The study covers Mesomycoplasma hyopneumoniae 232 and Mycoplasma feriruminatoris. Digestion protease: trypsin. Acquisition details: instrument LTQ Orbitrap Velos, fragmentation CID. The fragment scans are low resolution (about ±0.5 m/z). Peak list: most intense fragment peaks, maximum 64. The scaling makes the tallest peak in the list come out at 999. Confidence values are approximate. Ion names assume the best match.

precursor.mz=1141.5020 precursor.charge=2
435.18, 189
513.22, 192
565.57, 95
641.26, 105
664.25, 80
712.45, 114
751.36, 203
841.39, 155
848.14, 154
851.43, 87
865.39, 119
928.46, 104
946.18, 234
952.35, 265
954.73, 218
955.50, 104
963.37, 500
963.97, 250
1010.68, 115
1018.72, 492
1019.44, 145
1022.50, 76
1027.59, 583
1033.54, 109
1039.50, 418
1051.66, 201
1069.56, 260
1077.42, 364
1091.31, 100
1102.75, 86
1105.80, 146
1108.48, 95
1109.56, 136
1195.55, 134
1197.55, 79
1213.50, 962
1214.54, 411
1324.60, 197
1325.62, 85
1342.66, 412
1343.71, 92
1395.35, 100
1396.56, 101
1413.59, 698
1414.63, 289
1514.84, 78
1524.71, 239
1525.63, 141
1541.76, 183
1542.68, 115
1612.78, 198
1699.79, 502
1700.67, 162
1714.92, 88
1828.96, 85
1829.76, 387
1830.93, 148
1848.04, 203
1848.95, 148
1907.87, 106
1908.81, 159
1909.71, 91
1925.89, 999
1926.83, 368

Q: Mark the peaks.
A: 435.18 [y4], 664.25 [y6 +ND], 751.36 [y7 +S], 865.39 [y8 +N], 952.35 [y9 +S], 1039.50 [y10 +S], 1213.50 [y12 +SS], 1342.66 [y13 +E], 1413.59 [y14 +A], 1541.76 [y15 +Q], 1612.78 [y16 +A], 1699.79 [y17 +S], 1925.89 [y19 +PE], 963.37 [y19^2+], 1027.59 [y20^2+ +K], 1077.42 [y21^2+ +V], 1069.56 [b10], 1022.50 [y10-17], 1108.48 [y11-18], 1109.56 [y11-17], 1195.55 [y12-18], 1324.60 [y13-18], 1396.56 [y14-17], 1524.71 [y15-17], 1907.87 [y19-18], 1908.81 [y19-17], 1018.72 [y20-18^2+], 851.43 [b8-18], 1051.66 [b10-18], 1514.84 [b15-17], 1829.76 [b18-18], 841.39 [y17-18^2+ or a8], 1214.54 [y12 13C], 1343.71 [y13 13C], 1414.63 [y14 13C], 1525.63 [y15-17 13C], 1542.68 [y15 13C], 1700.67 [y17 13C], 1830.93 [b18-18 13C], 1909.71 [y19-17 13C], 1926.83 [y19 13C]

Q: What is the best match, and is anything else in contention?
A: EVKPESAQAESSSSNSNDSNSK (99%)

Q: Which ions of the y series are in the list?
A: y4, y6, y7, y8, y9, y10, y12, y13, y14, y15, y16, y17, y19, y20 and y21.

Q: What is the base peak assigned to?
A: The peak at m/z 1925.89 is the ion y19, which here means the last 19 residues (PESAQAESSSSNSNDSNSK), charge 1+.